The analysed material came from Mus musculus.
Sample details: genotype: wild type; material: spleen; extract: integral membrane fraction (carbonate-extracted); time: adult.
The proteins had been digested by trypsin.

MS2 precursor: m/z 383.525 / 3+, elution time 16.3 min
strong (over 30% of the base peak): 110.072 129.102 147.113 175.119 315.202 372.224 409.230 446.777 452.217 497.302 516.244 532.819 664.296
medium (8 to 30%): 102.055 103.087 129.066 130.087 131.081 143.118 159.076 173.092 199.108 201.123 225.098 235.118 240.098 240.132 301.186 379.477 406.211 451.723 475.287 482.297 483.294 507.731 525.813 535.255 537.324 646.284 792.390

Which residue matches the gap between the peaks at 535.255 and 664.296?
Observed 129.041, residue mass 129.043, matched to glutamate (E).

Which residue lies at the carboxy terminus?
That is lysine (K).

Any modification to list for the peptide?
Yes. The peptide carries the following: carbamidomethylation on C7.

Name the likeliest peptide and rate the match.
VEQKEEC(+57.02)VK
Certainty: near certain

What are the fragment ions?
m/z 147.113: y1
m/z 406.211: y3
m/z 535.255: y4
m/z 664.296: y5
m/z 792.390: y6
m/z 129.102: y1-H2O
m/z 130.087: y1-NH3
m/z 646.284: y5-H2O
m/z 451.723: y7-H2O^2
m/z 452.217: y7-NH3^2
m/z 516.244: y8-H2O^2
m/z 201.123: a2
m/z 102.055: immonium E

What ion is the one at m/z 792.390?
The annotation at m/z 792.390 is y6, which stands for the last 6 residues (KEECVK), charge 1+.